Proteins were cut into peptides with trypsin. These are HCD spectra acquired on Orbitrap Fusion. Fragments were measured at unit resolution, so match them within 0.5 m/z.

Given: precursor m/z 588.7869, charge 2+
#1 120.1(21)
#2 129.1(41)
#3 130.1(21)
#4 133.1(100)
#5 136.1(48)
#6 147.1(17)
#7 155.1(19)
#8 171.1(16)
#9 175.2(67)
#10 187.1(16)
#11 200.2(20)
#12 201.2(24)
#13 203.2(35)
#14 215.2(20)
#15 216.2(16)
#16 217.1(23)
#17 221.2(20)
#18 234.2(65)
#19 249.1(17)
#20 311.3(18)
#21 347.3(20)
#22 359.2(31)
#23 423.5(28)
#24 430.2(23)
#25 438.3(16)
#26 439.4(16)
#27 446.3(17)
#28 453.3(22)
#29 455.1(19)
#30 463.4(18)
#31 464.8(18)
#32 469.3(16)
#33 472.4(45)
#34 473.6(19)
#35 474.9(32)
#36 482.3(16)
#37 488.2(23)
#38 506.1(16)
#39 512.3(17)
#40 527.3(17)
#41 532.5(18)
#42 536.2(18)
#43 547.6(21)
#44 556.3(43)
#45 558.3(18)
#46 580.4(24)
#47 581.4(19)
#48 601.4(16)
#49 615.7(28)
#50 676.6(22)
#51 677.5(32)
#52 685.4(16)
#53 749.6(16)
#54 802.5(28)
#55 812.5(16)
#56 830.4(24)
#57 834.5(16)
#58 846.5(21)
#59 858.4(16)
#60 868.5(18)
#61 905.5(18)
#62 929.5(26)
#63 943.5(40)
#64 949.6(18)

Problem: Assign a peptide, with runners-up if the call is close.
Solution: VMQAQGSQLTN
Match probability: 99%
Lower-ranked matches: none close

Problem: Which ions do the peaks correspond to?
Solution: 133.1 is y1; 203.2 is a2; 217.1 is y2-NH3; 234.2 is y2; 347.3 is y3; 359.2 is b3; 430.2 is b4; 558.3 is b5; 830.4 is b8; 929.5 is y9-NH3; 943.5 is b9

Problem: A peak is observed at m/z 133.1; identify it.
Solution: What appears at m/z 133.1 is y1, namely the last residue (N), charge 1+.

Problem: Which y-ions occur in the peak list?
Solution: y1, y2 and y3.